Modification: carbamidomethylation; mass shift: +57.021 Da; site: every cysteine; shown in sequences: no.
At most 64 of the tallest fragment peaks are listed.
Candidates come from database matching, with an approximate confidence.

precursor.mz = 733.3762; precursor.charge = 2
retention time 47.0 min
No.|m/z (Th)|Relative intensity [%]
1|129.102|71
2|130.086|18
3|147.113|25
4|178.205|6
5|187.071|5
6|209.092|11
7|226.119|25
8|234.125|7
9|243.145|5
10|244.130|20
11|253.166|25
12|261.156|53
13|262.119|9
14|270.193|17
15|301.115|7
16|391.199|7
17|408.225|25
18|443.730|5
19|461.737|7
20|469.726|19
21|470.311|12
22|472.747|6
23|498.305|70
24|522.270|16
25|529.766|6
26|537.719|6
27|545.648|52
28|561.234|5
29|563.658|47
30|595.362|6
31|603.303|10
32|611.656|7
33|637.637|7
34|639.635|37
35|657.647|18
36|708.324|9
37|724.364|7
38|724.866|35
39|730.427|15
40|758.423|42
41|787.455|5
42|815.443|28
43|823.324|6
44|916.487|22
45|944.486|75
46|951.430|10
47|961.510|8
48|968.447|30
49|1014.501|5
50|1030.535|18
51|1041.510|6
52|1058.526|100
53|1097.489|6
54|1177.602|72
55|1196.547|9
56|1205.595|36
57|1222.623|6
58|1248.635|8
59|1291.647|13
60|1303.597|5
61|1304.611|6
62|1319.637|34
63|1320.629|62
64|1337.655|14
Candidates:
* LRVEPYGENFNK - almost certain, 99%
Modified residues: none | Elemental formula: C66H100N18O20 | Theoretical neutral mass: 1464.7361 Da | Share of listed intensity explained: 73% | Backbone bonds with an ion: 10 of 11 | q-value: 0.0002 | Measured neutral mass: 1464.738 Da
Fragment assignments: 147.11 = y1, 261.16 = y2, 408.23 = y3, 522.27 = y4, 708.32 = y6, 968.45 = y8, 1097.49 = y9, 1196.55 = y10, 270.19 = b2, 498.31 = b4, 595.36 = b5, 758.42 = b6, 815.44 = b7, 944.49 = b8, 472.75 = b8^2+, 1058.53 = b9, 529.77 = b9^2+, 1205.60 = b10, 603.30 = b10^2+, 1319.64 = b11, 129.10 = y1-H2O, 130.09 = y1-NH3, 243.15 = y2-H2O, 244.13 = y2-NH3, 391.20 = y3-NH3, 951.43 = y8-NH3, 253.17 = b2-NH3, 1041.51 = b9-NH3, 470.31 = a4, 730.43 = a6, 916.49 = a8, 1030.54 = a9, 1177.60 = a10, 1291.65 = a11, 724.36 = precursor-H2O^2+, 724.87 = precursor-NH3^2+, 187.07 = int GE, 234.13 = int NF-CO, 262.12 = int NF, 301.12 = int GEN, 561.23 = int PYGEN

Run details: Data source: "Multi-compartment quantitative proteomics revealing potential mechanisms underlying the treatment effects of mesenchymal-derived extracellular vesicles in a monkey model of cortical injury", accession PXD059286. Organism: Macaca mulatta. The sample: material: depleted plasma; health: cortical injury of primary motor cortex; time: 14 days after injury (before second infusion). For digestion, trypsin was used. MS2 spectra: HCD, acquired on Orbitrap Fusion Lumos.